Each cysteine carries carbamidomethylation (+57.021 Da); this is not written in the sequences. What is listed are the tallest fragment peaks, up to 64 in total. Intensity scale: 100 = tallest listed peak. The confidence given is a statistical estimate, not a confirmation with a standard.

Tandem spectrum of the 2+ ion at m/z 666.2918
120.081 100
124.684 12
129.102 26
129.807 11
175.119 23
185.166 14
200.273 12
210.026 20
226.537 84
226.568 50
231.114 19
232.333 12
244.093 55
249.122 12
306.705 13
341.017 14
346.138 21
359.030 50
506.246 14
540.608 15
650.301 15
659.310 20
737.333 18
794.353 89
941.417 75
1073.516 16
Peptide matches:
#1 GDAFFGSGSTEEK: 99%
Molecular formula: C57H82N14O23 | Calculated monoisotopic mass: 1330.5677 Da | Precursor error: +1.0 ppm | Bonds covered: 6 of 12 | Order not shown by the fragments: G1-A3, G8-S9, T10-K13
Peaks accounted for: 120.081 is immonium F | 129.102 is y1-H2O | 244.093 is b3 | 506.246 is y4 | 650.301 is y6 | 737.333 is y7 | 794.353 is y8 | 941.417 is y9

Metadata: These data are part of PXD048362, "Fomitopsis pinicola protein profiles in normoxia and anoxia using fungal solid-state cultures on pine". Sample species: Fomitopsis pinicola. Enzymatic digestion was performed using trypsin. Spectra from Orbitrap Exploris 480.